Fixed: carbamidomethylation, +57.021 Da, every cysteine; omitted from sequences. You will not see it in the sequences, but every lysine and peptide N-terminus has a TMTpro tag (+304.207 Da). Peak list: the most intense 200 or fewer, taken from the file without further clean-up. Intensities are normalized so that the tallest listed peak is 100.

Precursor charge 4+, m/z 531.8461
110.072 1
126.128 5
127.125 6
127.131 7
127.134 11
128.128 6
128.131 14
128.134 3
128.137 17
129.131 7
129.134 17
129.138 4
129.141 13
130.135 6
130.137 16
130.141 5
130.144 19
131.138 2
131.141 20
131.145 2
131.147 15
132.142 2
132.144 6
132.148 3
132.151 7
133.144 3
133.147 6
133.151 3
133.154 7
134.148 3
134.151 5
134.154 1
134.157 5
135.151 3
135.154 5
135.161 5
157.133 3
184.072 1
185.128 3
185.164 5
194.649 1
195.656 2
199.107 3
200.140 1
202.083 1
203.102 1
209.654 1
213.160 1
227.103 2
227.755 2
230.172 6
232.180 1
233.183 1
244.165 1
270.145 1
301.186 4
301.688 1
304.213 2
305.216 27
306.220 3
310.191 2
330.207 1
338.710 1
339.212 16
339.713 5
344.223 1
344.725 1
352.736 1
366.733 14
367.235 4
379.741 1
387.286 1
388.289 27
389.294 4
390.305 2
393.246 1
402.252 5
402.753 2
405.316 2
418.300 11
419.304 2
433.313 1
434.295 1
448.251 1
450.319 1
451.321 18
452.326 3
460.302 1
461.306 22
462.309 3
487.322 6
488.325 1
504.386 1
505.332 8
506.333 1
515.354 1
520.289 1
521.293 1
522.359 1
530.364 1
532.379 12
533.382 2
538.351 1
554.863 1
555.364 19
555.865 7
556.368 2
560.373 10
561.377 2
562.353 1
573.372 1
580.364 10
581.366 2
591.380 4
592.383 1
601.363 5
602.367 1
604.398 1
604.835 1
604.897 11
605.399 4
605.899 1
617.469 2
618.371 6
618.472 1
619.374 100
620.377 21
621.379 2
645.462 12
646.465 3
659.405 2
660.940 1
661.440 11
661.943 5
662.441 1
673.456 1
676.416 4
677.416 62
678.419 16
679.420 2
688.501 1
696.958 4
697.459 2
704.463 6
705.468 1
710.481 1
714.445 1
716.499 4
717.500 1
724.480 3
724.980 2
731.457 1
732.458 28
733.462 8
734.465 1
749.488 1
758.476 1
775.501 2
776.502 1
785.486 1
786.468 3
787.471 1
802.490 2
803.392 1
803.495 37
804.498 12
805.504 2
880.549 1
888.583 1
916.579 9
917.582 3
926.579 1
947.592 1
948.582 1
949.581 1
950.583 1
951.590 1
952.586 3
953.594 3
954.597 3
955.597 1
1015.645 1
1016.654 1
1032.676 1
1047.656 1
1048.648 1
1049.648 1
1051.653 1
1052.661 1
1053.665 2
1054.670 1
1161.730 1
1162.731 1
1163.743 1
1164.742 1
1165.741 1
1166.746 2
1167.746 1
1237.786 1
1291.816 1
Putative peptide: LSNLALVKPEK
Probability correct: 0.99
Lower-ranked matches: none
Mods: only the fixed ones | Molecular formula: C79[13C]21H173N17[15N]6O25 | Error: +2.5 ppm | Matched intensity: 82% | Bonds covered: 10 of 10 | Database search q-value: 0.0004 | From protein: Programmed cell death protein 5 (PDCD5, O14737) | Location: 56-66 | Neutral mass: 2123.355 Da
Matched peaks:
y1+	451.321
y2+	580.364
y3+	677.416
y3++	339.212
y4++	555.364
y5++	604.897
y6++	661.440
y7++	696.958
b1+	418.300
b2+	505.332
b3+	619.374
b4+	732.458
b5+	803.495
b6+	916.579
b7+	1015.645
b8++	724.480
y1-H2O+	433.313
y1-NH3+	434.295
y2-H2O+	562.353
y3-H2O+	659.405
y3-H2O++	330.207
b2-H2O+	487.322
b3-H2O+	601.363
b4-H2O+	714.445
b5-H2O+	785.486
b5-NH3+	786.468
a1+	390.305
a3+	591.380
a4+	704.463
a5+	775.501
a6+	888.583
internal LA-CO	157.133
internal SN-H2O	184.072
internal LA	185.128
internal LV-CO	185.164
internal PE-CO	199.107
internal SN	202.083
internal LV	213.160
internal PE	227.103
internal VK-CO	504.386
internal KP	530.364
internal VK	532.379
internal LVK	645.462
internal ALVK	716.499
internal VKPE	758.476
cleaved tag	305.216
reporter ion	126.128
reporter ion	127.125
reporter ion	127.131
reporter ion	127.134
reporter ion	128.128
reporter ion	128.131
reporter ion	128.134
reporter ion	128.137
reporter ion	129.131
reporter ion	129.134
reporter ion	129.138
reporter ion	129.141
reporter ion	130.135
reporter ion	130.137
reporter ion	130.141
reporter ion	130.144
reporter ion	131.138
reporter ion	131.141
reporter ion	131.145
reporter ion	131.147
reporter ion	132.142
reporter ion	132.144
reporter ion	132.148
reporter ion	132.151
reporter ion	133.144
reporter ion	133.147
reporter ion	133.151
reporter ion	133.154
reporter ion	134.148
reporter ion	134.151
reporter ion	134.154
reporter ion	134.157
reporter ion	135.151
reporter ion	135.154
reporter ion	135.161
cleaved tag isotope	306.220
y3++ isotope	339.713
b1+ isotope	419.304
y1+ isotope	452.326
b2-H2O+ isotope	488.325
b2+ isotope	506.333
internal VK isotope	533.382
y4++ isotope	555.865
y4++ 2nd isotope	556.368
y2+ isotope	581.366
a3+ isotope	592.383
b3-H2O+ isotope	602.367
y5++ isotope	605.399
y5++ 2nd isotope	605.899
b3+ isotope	620.377
b3+ 2nd isotope	621.379
internal LVK isotope	646.465
y6++ isotope	661.943
y6++ 2nd isotope	662.441
y3+ isotope	678.419
y3+ 2nd isotope	679.420
y7++ isotope	697.459
a4+ isotope	705.468
internal ALVK isotope	717.500
b8++ isotope	724.980
b4+ isotope	733.462
b4+ 2nd isotope	734.465
a5+ isotope	776.502
b5-NH3+ isotope	787.471
b5+ isotope	804.498
b5+ 2nd isotope	805.504
b6+ isotope	917.582
b7+ isotope	1016.654

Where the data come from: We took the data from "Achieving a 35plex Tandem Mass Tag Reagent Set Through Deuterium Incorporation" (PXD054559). Taxonomy: Homo sapiens. Sample conditions: material: cells. Peptides were produced with trypsin as the protease. Fragmentation | HCD.